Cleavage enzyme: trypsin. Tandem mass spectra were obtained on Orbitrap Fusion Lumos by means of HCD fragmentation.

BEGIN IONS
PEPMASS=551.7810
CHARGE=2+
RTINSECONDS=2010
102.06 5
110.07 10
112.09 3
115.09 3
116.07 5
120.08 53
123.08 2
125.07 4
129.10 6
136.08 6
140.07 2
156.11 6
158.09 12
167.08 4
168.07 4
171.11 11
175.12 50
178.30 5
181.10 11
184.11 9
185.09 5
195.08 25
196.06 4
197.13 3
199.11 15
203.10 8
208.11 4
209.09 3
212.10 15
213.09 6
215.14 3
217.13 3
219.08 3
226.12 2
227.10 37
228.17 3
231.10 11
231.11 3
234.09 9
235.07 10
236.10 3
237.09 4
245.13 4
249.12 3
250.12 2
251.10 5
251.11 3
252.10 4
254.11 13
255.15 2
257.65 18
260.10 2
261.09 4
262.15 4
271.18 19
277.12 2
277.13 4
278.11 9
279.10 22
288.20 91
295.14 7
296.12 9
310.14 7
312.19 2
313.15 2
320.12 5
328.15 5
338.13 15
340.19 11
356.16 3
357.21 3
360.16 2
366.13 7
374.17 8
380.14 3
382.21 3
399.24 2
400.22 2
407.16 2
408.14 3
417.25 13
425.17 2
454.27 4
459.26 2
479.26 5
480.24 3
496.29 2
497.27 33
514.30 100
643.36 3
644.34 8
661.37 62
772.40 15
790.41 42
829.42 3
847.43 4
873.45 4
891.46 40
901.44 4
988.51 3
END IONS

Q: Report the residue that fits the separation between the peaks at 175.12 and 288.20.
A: That is a gap of 113.08, so it matches leucine or isoleucine (L/I) (residue mass 113.08).

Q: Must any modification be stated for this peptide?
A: Nope.

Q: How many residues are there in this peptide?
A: 9 residues in total.

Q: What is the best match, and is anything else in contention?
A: NPTEFPEIR
Certainty: confident

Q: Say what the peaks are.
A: 102.06 is imm E | 112.09 is imm R-NH3 | 120.08 is imm F | 158.09 is y1-NH3 | 171.11 is PT-CO internal | 175.12 is y1 | 181.10 is PT-H2O internal | 184.11 is a2 | 195.08 is b2-NH3 | 199.11 is PT internal | 203.10 is TE-CO internal | 209.09 is PE-H2O internal | 212.10 is b2 | 213.09 is TE-H2O internal | 217.13 is FP-CO internal | 227.10 is PE internal | 231.10 is TE internal | 245.13 is FP internal | 249.12 is EF-CO internal | 257.65 is y4²⁺ | 271.18 is y2-NH3 | 277.12 is EF internal | 288.20 is y2 | 295.14 is b3-H2O | 296.12 is b3-NH3 | 310.14 is PTE-H2O internal | 313.15 is b3 | 328.15 is PTE internal | 340.19 is PEI internal | 356.16 is EFP-H2O internal | 374.17 is EFP internal | 399.24 is y3-H2O | 400.22 is y3-NH3 | 417.25 is y3 | 425.17 is b4-NH3 | 496.29 is y4-H2O | 497.27 is y4-NH3 | 514.30 is y4 | 643.36 is y5-H2O | 644.34 is y5-NH3 | 661.37 is y5 | 772.40 is y6-H2O | 790.41 is y6 | 873.45 is y7-H2O | 891.46 is y7 | 988.51 is y8

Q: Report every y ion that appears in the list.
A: y1, y2, y3, y4, y5, y6, y7 and y8.

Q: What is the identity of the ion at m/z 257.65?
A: The peak at m/z 257.65 comes from y4²⁺, that is, the last 4 residues (PEIR), charge 2+.

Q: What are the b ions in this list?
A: b2 and b3.

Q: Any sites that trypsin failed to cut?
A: No missed sites.